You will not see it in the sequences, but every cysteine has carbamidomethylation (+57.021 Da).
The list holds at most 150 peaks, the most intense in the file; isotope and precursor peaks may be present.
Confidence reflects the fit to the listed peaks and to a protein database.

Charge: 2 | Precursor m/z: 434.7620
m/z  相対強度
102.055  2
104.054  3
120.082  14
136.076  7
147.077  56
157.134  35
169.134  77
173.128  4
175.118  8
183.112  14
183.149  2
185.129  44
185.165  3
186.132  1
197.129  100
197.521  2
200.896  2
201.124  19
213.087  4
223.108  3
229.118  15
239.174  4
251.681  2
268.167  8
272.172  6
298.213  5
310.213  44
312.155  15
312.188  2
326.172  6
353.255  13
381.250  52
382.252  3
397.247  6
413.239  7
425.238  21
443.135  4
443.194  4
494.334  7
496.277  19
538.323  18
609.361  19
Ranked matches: {"LDPVIALAG": "firm, 99%"}
Mass error: +3.3 ppm
Matched intensity: 42%
Bonds covered: 6 of 8
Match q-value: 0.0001
From protein: Efflux ABC transporter, permease protein (FUT82_12180, A0A0B7GW77)
Order taken from the database: L1-D2, A8-G9
Matched peaks: y2 +AG (147.08); b2 +LD (229.12); b3 +P (326.17); b4 +V (425.24); b5 +I (538.32); b6 +A (609.36); a2 (201.12); a4 (397.25); internal-IAL (298.21); internal-PVI (310.21); internal-DPV (312.16); internal-PVIA (381.25); internal-PVIAL (494.33); internal-PVIA M+1 (382.25)

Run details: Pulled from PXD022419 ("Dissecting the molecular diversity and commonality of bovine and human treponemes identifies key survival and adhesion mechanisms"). Sample conditions: material: cell pellet. Peptides were produced with trypsin as the protease. MS instrument: Q Exactive.